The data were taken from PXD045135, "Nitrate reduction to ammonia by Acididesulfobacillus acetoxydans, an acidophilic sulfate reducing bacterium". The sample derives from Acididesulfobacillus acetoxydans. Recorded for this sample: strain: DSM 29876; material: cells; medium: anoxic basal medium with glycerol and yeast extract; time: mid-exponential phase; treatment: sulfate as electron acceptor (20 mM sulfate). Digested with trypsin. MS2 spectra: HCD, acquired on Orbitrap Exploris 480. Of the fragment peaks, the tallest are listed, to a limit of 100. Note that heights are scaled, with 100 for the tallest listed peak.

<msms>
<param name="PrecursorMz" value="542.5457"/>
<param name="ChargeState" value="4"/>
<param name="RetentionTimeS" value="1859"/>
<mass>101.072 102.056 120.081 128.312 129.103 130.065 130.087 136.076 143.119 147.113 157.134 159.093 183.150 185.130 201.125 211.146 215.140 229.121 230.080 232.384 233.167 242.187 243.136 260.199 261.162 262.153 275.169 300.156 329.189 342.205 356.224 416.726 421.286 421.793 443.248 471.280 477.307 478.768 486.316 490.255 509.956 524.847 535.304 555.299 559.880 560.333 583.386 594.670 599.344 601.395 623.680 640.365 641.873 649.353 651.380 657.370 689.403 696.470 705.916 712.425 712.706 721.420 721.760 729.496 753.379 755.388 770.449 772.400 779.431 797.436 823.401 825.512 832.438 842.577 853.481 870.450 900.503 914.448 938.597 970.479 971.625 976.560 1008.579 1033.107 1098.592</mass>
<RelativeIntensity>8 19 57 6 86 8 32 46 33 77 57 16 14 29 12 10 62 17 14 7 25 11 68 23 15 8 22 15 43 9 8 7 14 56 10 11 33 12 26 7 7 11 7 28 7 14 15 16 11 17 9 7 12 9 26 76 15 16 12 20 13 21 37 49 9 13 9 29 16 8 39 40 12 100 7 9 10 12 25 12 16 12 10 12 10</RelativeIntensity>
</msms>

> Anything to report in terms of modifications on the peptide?
No reportable modification.

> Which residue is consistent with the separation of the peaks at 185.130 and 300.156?
Delta = 115.026; match: aspartate (D) (residue mass 115.027).

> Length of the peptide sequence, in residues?
19 amino acid residues.

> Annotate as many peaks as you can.
101.072 Q immonium
102.056 E immonium
129.103 y1-H2O
130.087 y1-NH3
147.113 y1
157.134 a2
159.093 W immonium
185.130 b2
300.156 b3
329.189 y6^2
342.205 int(IDL)
443.248 y8^2
478.768 y9^2
535.304 y10^2
640.365 y12-H2O^2
649.353 y12^2
657.370 y6
772.400 y7
870.450 b7

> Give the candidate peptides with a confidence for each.
ALDWQKQIDLAIDPGRAEK
Confidence: very high

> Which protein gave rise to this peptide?
Phosphomethylpyrimidine synthase (DEACI_0774, A0A8S0WLQ3), residues 378 to 396.